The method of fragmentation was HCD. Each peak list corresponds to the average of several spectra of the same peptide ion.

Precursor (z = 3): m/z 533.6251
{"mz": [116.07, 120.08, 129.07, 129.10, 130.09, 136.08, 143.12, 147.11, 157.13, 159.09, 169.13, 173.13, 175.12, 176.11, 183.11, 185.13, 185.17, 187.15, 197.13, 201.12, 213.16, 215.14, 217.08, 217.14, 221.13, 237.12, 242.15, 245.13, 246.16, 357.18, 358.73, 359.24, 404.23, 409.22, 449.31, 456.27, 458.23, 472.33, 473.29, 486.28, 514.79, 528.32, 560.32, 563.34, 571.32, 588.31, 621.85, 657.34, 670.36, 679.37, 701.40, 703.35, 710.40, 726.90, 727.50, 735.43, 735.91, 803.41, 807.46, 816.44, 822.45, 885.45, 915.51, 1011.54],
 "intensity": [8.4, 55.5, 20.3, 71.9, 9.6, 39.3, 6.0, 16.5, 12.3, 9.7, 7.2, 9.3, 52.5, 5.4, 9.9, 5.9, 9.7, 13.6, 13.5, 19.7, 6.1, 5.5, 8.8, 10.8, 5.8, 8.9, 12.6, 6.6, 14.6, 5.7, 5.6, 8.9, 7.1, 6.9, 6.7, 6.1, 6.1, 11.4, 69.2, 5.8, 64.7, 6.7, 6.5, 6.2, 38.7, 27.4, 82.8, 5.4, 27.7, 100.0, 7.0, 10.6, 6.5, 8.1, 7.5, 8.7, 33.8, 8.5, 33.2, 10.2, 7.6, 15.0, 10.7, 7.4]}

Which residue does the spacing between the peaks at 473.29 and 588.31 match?
Between the peaks lies a gap of 115.02, matching asparagine (N) with deamidation, for which the residue mass is 115.03.

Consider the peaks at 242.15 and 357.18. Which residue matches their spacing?
Between the peaks lies a gap of 115.03, matching aspartate (D), for which the residue mass is 115.03.

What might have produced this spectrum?
GALDTLGNRIN[Deamidated]GLQR [firm, 98%]

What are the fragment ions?
y12^2+ = 679.37, y11^2+ = 621.85, y4 = 473.29, y9^2+ = 514.79, y1 = 175.12, y13^2+ = 735.91, y12-H2O^2+ = 670.36, y5 = 588.31, b2 = 129.07, internal-TL-CO = 187.15, internal-TL-H2O = 197.13, b3 = 242.15, internal-AL-CO = 157.13, internal-DT = 217.08, y13-H2O^2+ = 726.90, y6 = 701.40, internal-AL = 185.13, y8^2+ = 486.28, b4 = 357.18, internal-TL = 215.14

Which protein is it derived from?
High frequency lysogenization protein HflD (hflD, P25746), residues 104 to 118.